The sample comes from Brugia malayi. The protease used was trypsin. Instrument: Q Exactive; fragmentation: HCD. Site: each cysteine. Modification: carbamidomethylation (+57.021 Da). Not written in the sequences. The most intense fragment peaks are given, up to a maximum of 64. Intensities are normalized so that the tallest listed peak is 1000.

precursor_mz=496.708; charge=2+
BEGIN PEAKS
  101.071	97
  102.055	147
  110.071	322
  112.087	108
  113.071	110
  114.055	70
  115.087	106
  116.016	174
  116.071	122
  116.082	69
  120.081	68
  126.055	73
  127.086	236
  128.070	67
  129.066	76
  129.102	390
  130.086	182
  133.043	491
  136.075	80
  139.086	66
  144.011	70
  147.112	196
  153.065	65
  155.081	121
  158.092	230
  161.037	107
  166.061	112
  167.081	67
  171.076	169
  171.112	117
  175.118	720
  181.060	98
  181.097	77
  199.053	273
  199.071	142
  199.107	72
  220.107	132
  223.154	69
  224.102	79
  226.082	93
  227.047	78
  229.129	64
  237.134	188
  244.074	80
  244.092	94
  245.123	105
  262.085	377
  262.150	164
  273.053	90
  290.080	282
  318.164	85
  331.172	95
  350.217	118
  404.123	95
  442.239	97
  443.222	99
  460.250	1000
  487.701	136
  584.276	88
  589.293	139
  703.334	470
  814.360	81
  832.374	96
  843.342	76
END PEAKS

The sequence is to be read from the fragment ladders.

Taking the precursor at m/z 496.708 with its charge of 2+, we get a neutral mass of 991.401 Da.

The y series is read from the C-terminus and starts from water plus a proton (19.018):
y1 175.118: +156.100 = R
y2 262.150: +87.032 = S
y4 460.250: +198.100 = a gap consistent with P + T
y5 589.293: +129.043 = E
y6 703.334: +114.041 = N
y7 832.374: +129.040 = E
Between the last y ion and the whole peptide (MH+): 160.03 = C(+57.02)

Stepping through the b ions from the N-terminus, beginning from a proton (1.007):
b2 290.080: +289.073 = a gap consistent with C(+57.02) + E
b3 404.123: +114.043 = N

Result: CENE[gap 198.100]SR, incomplete where a mass is shown.

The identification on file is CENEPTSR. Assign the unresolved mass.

198.100 = PT (calculated 198.100)
Its calculated mass is 991.403 Da, and the precursor gives 991.401.

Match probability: 99%
Peaks accounted for: {"102.055": "imm. E", "112.087": "imm. R-NH3", "133.043": "a1+", "158.092": "y1-NH3+", "171.112": "int PT-CO", "175.118": "y1+", "181.097": "int PT-H2O", "199.107": "int PT", "226.082": "int EN-H2O", "244.092": "int EN", "245.123": "y2-NH3+", "262.085": "a2+", "262.150": "y2+", "290.080": "b2+", "404.123": "b3+", "442.239": "y4-H2O+", "443.222": "y4-NH3+", "460.250": "y4+", "487.701": "prec-H2O++", "589.293": "y5+", "703.334": "y6+", "814.360": "y7-H2O+", "832.374": "y7+"}